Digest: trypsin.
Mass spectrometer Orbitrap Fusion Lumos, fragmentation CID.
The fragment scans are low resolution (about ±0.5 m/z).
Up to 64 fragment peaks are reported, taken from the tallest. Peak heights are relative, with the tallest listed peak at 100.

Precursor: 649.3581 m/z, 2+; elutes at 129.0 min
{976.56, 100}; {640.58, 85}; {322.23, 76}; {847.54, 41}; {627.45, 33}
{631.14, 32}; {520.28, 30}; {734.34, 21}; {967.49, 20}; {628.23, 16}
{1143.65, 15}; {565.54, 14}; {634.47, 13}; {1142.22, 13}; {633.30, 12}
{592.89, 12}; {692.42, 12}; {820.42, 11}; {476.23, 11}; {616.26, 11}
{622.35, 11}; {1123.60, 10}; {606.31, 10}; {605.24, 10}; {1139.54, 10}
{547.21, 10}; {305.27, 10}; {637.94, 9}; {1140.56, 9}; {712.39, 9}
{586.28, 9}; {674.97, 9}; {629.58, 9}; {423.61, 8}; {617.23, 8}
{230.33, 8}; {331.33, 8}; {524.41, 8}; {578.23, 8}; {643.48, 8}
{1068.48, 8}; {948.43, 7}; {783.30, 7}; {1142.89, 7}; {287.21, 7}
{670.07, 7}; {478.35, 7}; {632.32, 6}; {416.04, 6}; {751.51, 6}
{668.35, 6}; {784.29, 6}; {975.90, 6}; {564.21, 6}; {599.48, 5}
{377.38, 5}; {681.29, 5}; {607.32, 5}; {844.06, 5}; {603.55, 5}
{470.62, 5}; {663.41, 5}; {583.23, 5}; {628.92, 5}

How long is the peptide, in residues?
9 residues in total.

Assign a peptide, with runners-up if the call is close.
(tmt)-TFQGALEFR
Chance of being right: 99%

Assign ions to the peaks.
322.23 y2+ +FR
564.21 y4+ +LE
692.42 y6+ +GA
820.42 y7+ +Q
967.49 y8+ +F
331.33 b1+ +(tmt)-T
478.35 b2+ +F
606.31 b3+ +Q
663.41 b4+ +G
734.34 b5+ +A
847.54 b6+ +L
976.56 b7+ +E
1123.60 b8+ +F
578.23 a3+
640.58 p-H2O++
607.32 b3+ M+1

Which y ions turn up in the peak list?
y2, y4, y6, y7 and y8.

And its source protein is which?
ATP-binding cassette sub-family B member 10, mitochondrial (Abcb10, Q9JI39), residues 452 to 460.

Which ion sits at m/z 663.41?
Identity of m/z 663.41: b4+ - the first 4 residues (TFQG), charge 1+.

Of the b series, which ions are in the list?
b1, b2, b3, b4, b5, b6, b7 and b8.